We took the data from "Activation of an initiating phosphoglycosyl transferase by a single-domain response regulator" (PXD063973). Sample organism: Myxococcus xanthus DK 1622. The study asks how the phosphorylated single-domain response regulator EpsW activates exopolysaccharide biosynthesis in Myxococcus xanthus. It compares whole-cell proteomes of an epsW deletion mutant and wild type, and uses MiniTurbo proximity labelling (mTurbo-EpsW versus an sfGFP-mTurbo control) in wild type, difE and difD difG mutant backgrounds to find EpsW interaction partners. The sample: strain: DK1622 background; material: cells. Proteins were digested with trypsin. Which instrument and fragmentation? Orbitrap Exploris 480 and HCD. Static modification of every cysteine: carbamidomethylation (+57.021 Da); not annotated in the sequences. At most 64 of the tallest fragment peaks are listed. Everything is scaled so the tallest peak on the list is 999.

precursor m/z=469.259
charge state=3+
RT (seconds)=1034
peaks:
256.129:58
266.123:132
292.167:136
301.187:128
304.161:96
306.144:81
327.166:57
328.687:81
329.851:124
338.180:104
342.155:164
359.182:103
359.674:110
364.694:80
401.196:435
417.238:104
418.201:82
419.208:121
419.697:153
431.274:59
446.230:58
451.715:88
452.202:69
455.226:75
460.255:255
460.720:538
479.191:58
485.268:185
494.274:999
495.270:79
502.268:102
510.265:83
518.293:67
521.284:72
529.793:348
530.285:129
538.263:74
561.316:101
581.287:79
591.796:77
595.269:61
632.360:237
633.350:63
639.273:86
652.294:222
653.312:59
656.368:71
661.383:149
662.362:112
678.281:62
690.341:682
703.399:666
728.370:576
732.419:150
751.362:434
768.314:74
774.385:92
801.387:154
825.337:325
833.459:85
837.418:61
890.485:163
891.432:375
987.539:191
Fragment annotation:
- y3, 431.274
- y5, 661.383
- y6, 732.419
- y7, 833.459
- y7 2+, 417.238
- y8, 890.485
- y9, 987.539
- y9 2+, 494.274
- y10 2+, 529.793
- y9-H2O 2+, 485.268
- y10-NH3 2+, 521.284
- int(PGT), 256.129
- int(APGT), 327.166
Call: YAIAPGTAMVQKR (99%)
Cleavages seen: 7 of 12
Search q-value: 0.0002
Source protein: 2-oxoisovalerate dehydrogenase subunit alpha (MXAN_4564, Q1D3P1)
Residues: 139-151
Taxon: Myxococcus xanthus
Peptide ends: one end was not made by the enzyme